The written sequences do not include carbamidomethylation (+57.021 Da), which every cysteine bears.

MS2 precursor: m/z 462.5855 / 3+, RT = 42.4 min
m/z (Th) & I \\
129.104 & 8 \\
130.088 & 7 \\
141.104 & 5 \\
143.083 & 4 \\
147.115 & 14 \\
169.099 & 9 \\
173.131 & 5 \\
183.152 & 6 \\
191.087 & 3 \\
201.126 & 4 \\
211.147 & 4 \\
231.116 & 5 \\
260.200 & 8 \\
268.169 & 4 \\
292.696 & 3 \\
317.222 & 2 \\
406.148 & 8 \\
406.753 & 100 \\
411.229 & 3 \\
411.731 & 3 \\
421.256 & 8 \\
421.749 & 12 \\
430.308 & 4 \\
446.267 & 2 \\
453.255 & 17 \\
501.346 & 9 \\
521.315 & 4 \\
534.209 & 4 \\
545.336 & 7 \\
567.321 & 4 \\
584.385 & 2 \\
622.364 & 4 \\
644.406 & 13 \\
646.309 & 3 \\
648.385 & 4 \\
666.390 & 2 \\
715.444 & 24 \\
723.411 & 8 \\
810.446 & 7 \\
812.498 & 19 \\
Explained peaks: y1-H2O+ at 129.104, y1-NH3+ at 130.088, y1+ at 147.115, a2+ at 191.087
Best hit: SMQGIVSQTIGHK
Estimated probability: 0.60
Alternative assignments: none of these - 0.40
Observed mass: 1384.735 Da

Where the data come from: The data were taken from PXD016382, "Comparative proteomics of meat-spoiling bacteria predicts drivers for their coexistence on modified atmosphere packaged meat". Sample conditions: material: bacterial cells; medium: meat simulation medium; time: exponential growth phase. Proteolytic enzyme: trypsin. Instrument = Q Exactive HF-X; fragmentation = HCD.